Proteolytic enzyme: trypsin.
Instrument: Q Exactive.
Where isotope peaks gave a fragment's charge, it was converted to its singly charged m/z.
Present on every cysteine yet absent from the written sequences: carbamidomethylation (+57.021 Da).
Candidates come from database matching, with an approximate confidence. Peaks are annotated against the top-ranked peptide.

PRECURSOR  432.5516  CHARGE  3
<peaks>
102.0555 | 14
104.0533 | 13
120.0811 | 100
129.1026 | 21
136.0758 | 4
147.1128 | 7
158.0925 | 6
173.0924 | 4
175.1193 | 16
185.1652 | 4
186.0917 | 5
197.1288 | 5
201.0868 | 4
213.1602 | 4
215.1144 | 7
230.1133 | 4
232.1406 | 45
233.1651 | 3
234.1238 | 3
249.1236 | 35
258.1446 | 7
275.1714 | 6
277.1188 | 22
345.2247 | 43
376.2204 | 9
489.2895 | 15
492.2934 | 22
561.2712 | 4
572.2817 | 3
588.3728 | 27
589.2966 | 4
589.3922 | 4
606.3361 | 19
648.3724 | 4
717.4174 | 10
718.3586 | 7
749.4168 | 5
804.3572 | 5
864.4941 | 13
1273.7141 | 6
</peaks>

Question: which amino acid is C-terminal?
Arginine (R).

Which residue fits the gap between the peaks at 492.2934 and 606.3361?
Here the gap is 114.0427, a match for asparagine (N) with its residue mass of 114.0429.

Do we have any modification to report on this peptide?
No modifications to list.

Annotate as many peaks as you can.
mz,ion
102.0555,imm. E
104.0533,imm. M
120.0811,imm. F
158.0925,y1-NH3
173.0924,int. TA
175.1193,y1
186.0917,b3-H2O²⁺
201.0868,int. AE
215.1144,y2-NH3
232.1406,y2
258.1446,int. KE
345.2247,y3
492.2934,y4
561.2712,b5
606.3361,y5
718.3586,y6-NH3
804.3572,b7

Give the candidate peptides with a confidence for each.
MKETAENFLGR
Certainty: 98%
Also possible: none

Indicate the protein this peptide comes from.
Heat shock 70 kDa protein, mitochondrial, putative (Tb06.4F7.750, Q585X3), residues 148 to 158.

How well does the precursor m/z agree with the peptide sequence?
The theoretical value, m/z 432.5519, yields a relative error of -0.8 ppm.

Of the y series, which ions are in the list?
y1, y2, y3, y4 and y5.

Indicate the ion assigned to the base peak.
The ion imm. F accounts for m/z 120.0811: the immonium ion of phenylalanine.